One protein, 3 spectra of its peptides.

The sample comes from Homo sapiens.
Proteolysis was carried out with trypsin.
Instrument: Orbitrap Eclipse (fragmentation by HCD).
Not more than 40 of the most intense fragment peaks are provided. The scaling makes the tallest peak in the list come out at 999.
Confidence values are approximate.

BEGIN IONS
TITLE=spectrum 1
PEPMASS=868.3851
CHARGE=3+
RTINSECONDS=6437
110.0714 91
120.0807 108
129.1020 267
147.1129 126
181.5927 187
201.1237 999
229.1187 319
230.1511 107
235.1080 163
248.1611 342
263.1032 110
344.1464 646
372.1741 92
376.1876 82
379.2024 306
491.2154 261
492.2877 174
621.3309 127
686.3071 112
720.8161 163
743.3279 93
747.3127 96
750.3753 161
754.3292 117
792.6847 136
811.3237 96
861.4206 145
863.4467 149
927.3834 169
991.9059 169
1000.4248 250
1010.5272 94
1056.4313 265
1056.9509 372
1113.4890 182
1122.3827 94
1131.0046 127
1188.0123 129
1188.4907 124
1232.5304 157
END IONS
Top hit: DIDFLKEEEHDC(cys)FLEEIMTK 90%
What each peak is: 110.0714 is imm H; 120.0807 is imm F; 129.1020 is y1-H2O; 147.1129 is y1; 181.5927 is y3-NH3^2; 201.1237 is a2; 229.1187 is b2; 230.1511 is y2-H2O; 235.1080 is DF-CO internal; 248.1611 is y2; 263.1032 is DF internal; 344.1464 is b3; 372.1741 is LEE internal; 376.1876 is IDF internal; 379.2024 is y3; 491.2154 is b4; 492.2877 is y4; 621.3309 is y5; 686.3071 is b11^2; 750.3753 is y6; 861.4206 is b7; 863.4467 is y7; 927.3834 is b14^2; 991.9059 is b15^2; 1000.4248 is y15^2; 1010.5272 is y8; 1056.4313 is b16^2; 1056.9509 is y16^2; 1188.0123 is y18^2; 1232.5304 is y9

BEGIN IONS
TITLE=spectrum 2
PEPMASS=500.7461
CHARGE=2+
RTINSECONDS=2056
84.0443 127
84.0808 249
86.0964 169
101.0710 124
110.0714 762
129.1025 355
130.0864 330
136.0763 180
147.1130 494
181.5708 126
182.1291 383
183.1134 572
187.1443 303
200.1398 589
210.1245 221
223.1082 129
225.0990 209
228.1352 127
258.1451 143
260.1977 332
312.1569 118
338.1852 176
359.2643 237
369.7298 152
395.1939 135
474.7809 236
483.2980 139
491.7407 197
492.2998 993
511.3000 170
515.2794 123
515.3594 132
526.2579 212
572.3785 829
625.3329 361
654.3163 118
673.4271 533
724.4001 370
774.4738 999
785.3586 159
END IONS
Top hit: HSLHSYEK 95%
What each peak is: 84.0443 is imm E-H2O; 84.0808 is imm K-NH3; 86.0964 is imm L/I; 110.0714 is imm H; 129.1025 is y1-H2O; 130.0864 is y1-NH3; 136.0763 is imm Y; 147.1130 is y1; 225.0990 is b2; 258.1451 is y2-H2O; 338.1852 is b3; 491.7407 is parent-H2O^2; 526.2579 is y4

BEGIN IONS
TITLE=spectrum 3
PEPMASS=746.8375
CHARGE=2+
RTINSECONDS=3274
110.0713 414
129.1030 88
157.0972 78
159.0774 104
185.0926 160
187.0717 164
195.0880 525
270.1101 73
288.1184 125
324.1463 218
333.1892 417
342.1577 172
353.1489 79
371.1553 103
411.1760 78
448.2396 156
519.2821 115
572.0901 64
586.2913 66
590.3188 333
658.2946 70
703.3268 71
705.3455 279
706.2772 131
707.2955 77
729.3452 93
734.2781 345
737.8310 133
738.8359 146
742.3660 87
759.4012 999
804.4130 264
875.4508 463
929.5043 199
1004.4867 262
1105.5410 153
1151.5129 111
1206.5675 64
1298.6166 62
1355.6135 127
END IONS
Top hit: HGFC(cys)GIPITDTGR 90%
What each peak is: 110.0713 is imm H; 159.0774 is TG internal; 195.0880 is b2; 324.1463 is b3-H2O; 333.1892 is y3; 342.1577 is b3; 706.2772 is a6; 734.2781 is b6; 737.8310 is parent-H2O^2; 759.4012 is y7; 929.5043 is y9; 1151.5129 is y10; 1355.6135 is y12

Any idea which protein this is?
Inosine-5'-monophosphate dehydrogenase 2 (IMPDH2, P12268).

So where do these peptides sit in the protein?
HGFCGIPITDTGR (137-149), DIDFLKEEEHDCFLEEIMTK (162-181), HSLHSYEK (504-511).

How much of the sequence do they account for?
41 of 514 residues (8%).